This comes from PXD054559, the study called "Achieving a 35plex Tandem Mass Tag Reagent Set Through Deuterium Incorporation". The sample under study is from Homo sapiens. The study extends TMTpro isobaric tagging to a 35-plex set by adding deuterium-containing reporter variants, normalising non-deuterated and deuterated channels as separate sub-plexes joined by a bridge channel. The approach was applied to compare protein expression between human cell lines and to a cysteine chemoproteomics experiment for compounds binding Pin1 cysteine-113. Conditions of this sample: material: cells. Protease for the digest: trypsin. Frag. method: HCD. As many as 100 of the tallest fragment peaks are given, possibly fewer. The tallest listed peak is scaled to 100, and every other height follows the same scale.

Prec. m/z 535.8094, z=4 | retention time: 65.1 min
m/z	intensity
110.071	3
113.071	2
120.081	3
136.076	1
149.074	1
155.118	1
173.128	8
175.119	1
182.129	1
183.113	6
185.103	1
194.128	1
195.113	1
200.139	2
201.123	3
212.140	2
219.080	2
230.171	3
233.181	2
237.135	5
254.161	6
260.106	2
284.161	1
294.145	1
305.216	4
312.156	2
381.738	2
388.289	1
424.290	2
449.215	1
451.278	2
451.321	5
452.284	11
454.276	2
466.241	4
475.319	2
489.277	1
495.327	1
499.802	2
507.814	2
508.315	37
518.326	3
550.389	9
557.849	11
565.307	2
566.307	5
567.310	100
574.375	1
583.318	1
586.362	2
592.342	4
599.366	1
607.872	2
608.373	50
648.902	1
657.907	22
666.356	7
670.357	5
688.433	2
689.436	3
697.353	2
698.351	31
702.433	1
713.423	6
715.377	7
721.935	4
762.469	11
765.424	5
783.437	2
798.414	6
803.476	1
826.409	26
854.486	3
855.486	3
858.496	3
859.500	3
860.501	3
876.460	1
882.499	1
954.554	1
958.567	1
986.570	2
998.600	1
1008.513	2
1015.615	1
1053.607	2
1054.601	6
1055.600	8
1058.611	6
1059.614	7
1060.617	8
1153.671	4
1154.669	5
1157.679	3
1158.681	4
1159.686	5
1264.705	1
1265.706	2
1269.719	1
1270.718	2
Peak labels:
- imm F, 120.08
- int(VT-CO), 173.13
- int(VT-H2O), 183.11
- int(VT), 201.12
- int(PR), 254.16
- int(MQ), 260.11
- whole tag, 305.22
- int(PDV), 312.16
- y4^2+, 381.74
- a1, 424.29
- y5-NH3^2+, 451.28
- y1, 451.32
- b1, 452.28
- int(TVPR), 454.28
- int(PRPD), 466.24
- y6-NH3^2+, 499.80
- y6^2+, 508.32
- y2, 550.39
- y7^2+, 557.85
- int(PRPDV), 565.31
- b2, 567.31
- y8-H2O^2+, 599.37
- y8^2+, 608.37
- y9-H2O^2+, 648.90
- y9^2+, 657.91
- a3, 670.36
- b3, 698.35
- y10-NH3^2+, 713.42
- y10^2+, 721.94
- y4, 762.47
- a4, 798.41
- b4, 826.41
- y6-NH3, 998.60
- b6-H2O, 1008.51
- y6, 1015.62
Sequence: [+304.2071]-FDMQVTVPRPDVK[+304.2071]
Estimated probability: 99%
Precursor error: +3.6 ppm
Taxon: Homo sapiens
Precursor neutral mass: 2139.208 Da
Order not fixed by the main ion series: P8-R9, P10-D11